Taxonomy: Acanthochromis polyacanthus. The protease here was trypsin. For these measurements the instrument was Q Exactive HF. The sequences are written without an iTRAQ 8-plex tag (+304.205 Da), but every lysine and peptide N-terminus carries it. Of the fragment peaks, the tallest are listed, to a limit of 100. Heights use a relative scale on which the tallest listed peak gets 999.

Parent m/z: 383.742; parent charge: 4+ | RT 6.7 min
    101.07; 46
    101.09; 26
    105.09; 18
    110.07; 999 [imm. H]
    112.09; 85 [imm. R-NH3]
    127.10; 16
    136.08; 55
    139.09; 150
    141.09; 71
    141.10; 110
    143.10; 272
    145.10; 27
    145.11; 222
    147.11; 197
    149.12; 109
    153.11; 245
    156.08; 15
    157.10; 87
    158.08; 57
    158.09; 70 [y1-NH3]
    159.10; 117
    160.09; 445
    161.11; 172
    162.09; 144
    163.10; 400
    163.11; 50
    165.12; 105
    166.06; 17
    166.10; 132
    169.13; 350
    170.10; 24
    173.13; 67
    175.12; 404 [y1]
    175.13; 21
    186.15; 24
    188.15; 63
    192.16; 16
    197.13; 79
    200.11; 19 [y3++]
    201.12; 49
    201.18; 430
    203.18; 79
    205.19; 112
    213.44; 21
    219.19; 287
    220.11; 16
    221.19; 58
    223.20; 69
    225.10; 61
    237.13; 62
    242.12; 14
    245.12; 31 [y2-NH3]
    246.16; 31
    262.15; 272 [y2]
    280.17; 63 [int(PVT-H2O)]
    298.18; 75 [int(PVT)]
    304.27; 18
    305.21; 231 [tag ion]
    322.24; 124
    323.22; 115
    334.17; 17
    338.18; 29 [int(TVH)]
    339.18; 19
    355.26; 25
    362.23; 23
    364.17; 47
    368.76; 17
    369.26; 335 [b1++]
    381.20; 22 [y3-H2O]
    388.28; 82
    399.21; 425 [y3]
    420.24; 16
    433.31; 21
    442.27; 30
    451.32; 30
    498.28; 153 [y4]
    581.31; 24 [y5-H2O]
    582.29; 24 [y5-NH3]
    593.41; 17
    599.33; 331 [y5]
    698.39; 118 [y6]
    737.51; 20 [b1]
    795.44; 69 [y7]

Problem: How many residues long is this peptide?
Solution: Residues: 8.

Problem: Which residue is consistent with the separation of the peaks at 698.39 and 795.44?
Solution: The residue mass of proline (P) is 97.05, which matches the gap of 97.05.

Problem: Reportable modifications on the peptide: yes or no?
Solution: No reportable modification.

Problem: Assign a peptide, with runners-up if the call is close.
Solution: {"KPVTVHSR": 0.99}

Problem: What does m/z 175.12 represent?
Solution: m/z 175.12 is due to y1, that is, the last residue (R), charge 1+.

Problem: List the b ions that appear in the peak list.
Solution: b1.

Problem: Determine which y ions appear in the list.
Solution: y1, y2, y3, y4, y5, y6 and y7.